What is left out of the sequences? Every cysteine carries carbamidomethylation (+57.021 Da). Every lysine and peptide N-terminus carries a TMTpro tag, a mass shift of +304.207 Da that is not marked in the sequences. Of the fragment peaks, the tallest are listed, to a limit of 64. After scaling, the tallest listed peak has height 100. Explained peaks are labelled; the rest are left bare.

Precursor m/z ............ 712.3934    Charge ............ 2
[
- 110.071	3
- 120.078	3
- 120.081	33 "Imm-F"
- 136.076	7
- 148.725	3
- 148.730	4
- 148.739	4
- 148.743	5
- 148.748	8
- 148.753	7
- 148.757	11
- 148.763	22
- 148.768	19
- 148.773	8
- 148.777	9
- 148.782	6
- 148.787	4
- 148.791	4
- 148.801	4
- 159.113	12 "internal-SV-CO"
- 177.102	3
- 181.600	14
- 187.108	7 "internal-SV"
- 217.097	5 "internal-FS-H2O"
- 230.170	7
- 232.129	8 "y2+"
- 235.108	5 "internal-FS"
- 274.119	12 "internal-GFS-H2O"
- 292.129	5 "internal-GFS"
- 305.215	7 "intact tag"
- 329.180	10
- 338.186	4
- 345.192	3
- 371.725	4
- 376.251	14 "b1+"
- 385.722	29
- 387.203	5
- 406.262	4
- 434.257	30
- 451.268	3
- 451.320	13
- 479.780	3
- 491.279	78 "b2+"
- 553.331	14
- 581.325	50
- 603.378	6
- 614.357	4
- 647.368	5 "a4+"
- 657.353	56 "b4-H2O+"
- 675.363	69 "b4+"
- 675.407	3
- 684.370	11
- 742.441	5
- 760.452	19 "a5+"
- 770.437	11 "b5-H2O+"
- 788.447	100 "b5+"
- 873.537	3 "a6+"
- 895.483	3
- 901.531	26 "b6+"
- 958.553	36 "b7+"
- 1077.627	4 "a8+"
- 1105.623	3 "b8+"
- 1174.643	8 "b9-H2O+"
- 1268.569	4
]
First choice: ADPSLLGFSVN (0.99)
Formula: C58[13C]7H103N13[15N]2O20
Error: +3.0 ppm
Bonds covered: 8 of 10
Protein match: GRB10-interacting GYF protein 2 (Gigyf2, Q6Y7W8)
Taxon: Mus musculus

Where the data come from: Species of origin: Mus musculus. Sample details: multiplex: pooled TMTpro-16plex channels of mixed experimental conditions. Digestion protease: trypsin. Instrument = Orbitrap Eclipse; fragmentation = HCD.